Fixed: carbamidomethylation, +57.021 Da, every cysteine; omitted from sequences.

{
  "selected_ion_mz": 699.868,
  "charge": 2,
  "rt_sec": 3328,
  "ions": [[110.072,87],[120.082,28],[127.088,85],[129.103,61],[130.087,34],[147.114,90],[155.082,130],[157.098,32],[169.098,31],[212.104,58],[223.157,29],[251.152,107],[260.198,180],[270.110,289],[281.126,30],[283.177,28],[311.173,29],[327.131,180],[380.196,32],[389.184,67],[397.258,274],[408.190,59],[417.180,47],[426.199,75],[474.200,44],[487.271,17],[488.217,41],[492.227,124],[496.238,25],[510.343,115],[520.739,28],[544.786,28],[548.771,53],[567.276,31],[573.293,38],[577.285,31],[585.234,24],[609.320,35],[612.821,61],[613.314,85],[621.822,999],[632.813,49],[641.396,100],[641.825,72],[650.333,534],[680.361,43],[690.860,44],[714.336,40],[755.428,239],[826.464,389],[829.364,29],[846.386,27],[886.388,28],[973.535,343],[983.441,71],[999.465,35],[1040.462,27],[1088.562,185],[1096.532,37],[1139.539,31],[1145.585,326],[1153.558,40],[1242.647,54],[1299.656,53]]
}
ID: VGPGDFANMLHLK
Estimated probability: 99%
PTMs: none
Explained intensity: 84%
Protein match: Leucine-rich repeat neuronal protein 2 (LRRN2, O75325)
Residues: 276-288
Measured neutral mass: 1397.721 Da
Order taken from the database: N8-M9
Peak assignments: 147.114: y1 +K, 260.198: y2 +L, 397.258: y3 +H, 510.343: y4 +L, 755.428: y6 +NM, 826.464: y7 +A, 973.535: y8 +F, 487.271: y8++, 1088.562: y9 +D, 544.786: y9++, 1145.585: y10 +G, 573.293: y10++, 1242.647: y11 +P, 621.822: y11++, 1299.656: y12 +G, 650.333: y12++, 157.098: b2 +VG, 311.173: b4 +PG, 426.199: b5 +D, 1139.539: b11, 130.087: y1-NH3, 612.821: y11-H2O++, 613.314: y11-NH3++, 641.825: y12-NH3++, 408.190: b5-H2O, 129.103: a2, 283.177: a4, 690.860: precursor-H2O++, 127.088: int(GP-CO), 155.082: int(GP), 212.104: int(GPG), 223.157: int(LH-CO), 251.152: int(LH), 270.110: int(PGD), 327.131: int(GPGD), 417.180: int(PGDF), 488.217: int(PGDFA), 496.238: int(NMLH), 110.072: immonium H, 120.082: immonium F

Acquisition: The sample under study is from Homo sapiens. Digested with trypsin. Acquired with HCD fragmentation.